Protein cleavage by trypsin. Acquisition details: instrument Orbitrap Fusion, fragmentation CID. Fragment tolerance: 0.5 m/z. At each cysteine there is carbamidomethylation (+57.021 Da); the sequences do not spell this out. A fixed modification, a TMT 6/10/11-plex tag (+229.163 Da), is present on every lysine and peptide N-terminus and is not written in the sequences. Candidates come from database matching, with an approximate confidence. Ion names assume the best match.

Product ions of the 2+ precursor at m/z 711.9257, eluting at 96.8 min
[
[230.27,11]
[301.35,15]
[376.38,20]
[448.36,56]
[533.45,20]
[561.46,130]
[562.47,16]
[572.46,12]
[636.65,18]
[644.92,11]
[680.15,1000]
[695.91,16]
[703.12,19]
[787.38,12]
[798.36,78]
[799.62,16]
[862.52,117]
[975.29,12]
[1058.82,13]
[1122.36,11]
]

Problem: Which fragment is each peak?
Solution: y1 at 376.38, y5 at 862.52, b2 at 448.36, b3 at 561.46, a3 at 533.45, b3 iso1 at 562.47

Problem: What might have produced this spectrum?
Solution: AFIPEM(ox)LK
Reliability: 99%

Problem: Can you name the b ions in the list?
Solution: b2 and b3.